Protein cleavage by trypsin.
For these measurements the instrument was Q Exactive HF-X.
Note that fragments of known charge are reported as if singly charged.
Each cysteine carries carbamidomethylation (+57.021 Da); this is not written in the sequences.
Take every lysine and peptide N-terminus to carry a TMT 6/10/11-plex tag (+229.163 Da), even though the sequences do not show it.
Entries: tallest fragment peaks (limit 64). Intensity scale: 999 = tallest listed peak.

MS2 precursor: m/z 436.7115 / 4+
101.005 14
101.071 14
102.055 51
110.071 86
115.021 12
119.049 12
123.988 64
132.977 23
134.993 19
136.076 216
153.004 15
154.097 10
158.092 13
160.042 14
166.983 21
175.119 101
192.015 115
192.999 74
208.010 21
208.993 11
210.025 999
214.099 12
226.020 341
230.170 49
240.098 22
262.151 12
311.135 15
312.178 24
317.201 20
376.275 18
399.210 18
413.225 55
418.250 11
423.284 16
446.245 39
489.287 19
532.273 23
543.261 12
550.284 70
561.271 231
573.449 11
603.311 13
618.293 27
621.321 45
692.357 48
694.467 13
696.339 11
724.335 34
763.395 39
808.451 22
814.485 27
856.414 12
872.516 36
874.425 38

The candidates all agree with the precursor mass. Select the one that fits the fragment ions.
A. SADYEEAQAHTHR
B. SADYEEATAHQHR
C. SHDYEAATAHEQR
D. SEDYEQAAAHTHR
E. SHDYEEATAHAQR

Choice D (SEDYEQAAAHTHR). The number of matched b and y ions is 6 for A, 3 for B, 2 for C, 11 for D and 2 for E.

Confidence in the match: 0.99
Peak labels: 101.071 is imm Q, 102.055 is imm E, 110.071 is imm H, 136.076 is imm Y, 158.092 is y1-NH3, 175.119 is y1, 230.170 is tag ion, 312.178 is y2, 317.201 is b1, 413.225 is y3, 418.250 is a2, 446.245 is b2, 532.273 is y4-H2O, 543.261 is b3-H2O, 550.284 is y4, 561.271 is b3, 603.311 is y5-H2O, 621.321 is y5, 692.357 is y6, 696.339 is a4, 724.335 is b4, 763.395 is y7, 874.425 is y8-NH3